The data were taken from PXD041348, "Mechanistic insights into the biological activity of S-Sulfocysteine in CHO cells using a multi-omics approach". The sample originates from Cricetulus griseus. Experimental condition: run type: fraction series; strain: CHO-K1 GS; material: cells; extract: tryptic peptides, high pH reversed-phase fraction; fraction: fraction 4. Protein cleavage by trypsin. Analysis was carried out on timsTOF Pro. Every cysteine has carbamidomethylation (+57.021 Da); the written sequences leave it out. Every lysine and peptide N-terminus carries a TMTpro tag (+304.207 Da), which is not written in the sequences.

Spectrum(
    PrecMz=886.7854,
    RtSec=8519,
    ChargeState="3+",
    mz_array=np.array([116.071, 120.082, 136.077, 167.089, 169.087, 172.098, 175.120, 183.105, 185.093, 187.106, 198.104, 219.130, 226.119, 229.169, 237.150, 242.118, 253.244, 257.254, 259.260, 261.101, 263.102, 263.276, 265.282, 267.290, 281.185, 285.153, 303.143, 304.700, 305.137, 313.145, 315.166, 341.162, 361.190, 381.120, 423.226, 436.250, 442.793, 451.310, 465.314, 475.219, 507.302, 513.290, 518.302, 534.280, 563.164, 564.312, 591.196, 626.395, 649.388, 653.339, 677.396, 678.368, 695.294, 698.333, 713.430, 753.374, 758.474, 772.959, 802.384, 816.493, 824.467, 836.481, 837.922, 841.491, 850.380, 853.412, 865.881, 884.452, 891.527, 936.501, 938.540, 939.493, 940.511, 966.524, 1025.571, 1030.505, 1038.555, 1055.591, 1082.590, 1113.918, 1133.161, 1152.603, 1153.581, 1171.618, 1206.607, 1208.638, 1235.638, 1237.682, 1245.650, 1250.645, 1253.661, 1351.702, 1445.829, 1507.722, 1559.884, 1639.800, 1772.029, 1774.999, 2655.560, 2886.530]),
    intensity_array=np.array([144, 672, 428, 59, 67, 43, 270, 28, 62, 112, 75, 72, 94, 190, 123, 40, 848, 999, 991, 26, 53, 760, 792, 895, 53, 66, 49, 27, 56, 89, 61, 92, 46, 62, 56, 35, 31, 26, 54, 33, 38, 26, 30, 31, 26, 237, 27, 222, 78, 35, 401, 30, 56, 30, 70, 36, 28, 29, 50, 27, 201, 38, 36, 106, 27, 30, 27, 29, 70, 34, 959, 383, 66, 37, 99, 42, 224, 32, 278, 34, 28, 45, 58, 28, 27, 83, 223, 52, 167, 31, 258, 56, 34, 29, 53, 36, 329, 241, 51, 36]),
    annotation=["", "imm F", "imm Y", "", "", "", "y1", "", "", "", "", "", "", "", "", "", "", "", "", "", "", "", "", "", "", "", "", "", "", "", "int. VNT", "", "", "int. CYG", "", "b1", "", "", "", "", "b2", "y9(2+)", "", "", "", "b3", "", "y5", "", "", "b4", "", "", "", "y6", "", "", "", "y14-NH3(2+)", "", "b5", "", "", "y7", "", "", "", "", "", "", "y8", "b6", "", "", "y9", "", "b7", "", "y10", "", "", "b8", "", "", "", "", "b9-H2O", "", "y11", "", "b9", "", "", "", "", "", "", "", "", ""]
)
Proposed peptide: MAGIFDVNTCYGSPQSPQLIR
Probability: 0.99
PTMs: only the fixed ones
Molecular formula: C110[13C]7H185N29[15N]2O35S2
Precursor mass error: +2.9 ppm
Share of listed intensity explained: 37%
Protein: Nucleoporin NDC1 (Ndc1, A0A8C2N207)
Species: Cricetulus griseus